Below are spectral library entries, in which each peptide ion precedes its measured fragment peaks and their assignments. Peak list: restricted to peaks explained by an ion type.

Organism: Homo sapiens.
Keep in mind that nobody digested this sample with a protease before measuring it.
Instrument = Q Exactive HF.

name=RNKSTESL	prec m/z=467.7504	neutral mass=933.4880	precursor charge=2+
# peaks
132.102, 2.0 <y1>;
219.135, 8.0 <y2>;
399.247, 2.2 <b3>;
486.280, 1.9 <b4>;
569.318, 2.8 <b5-H2O>;
587.328, 2.8 <b5>;
688.377, 5.7 <a6>;
698.360, 2.6 <b6-H2O>;
716.371, 21.0 <b6>;
775.409, 5.2 <a7>;
785.393, 7.4 <b7-H2O>;
803.404, 13.3 <b7>;
934.498, 100.0 <parent>
END
Chance of being right: 0.99

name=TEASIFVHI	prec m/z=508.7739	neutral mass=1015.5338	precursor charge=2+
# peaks
110.072, 8.7 <immonium H>;
120.081, 7.2 <immonium F>;
132.102, 13.5 <y1>;
203.103, 73.0 <a2>;
231.098, 67.4 <b2>;
269.162, 51.0 <y2>;
302.136, 8.7 <b3>;
368.230, 12.6 <y3>;
371.157, 4.1 <b4-H2O>;
384.204, 4.0 <int. FVH>;
419.230, 5.2 <int. ASIF>;
515.299, 23.4 <y4>;
628.384, 11.2 <y5>;
715.415, 30.5 <y6>;
768.442, 10.9 <y7-H2O>;
786.453, 100.0 <y7>;
897.485, 4.0 <y8-H2O>;
915.496, 10.3 <y8>
END
Chance of being right: 0.99

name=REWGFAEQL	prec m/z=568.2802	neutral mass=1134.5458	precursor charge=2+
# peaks
101.071, 4.4 <immonium Q>;
102.055, 7.1 <immonium E>;
120.081, 7.9 <immonium F>;
132.102, 7.7 <y1>;
173.093, 2.4 <int. AE-CO>;
201.088, 10.5 <int. AE>;
240.099, 8.2 <int. EQ-H2O>;
242.151, 12.9 <y2-H2O>;
243.135, 18.7 <y2-NH3>;
258.109, 3.3 <int. EQ>;
260.161, 8.6 <y2>;
286.152, 2.6 <b2>;
329.147, 2.3 <int. AEQ>;
338.665, 1.5 <b5++>;
372.178, 5.3 <y3-NH3>;
443.215, 1.5 <y4-NH3>;
472.232, 3.9 <b3>;
529.253, 10.6 <b4>;
648.328, 12.7 <a5>;
676.322, 55.5 <b5>;
719.365, 16.4 <a6>;
747.360, 84.3 <b6>;
848.408, 20.9 <a7>;
876.403, 100.0 <b7>;
976.467, 5.4 <a8>;
1004.461, 31.0 <b8>
END
Chance of being right: 0.99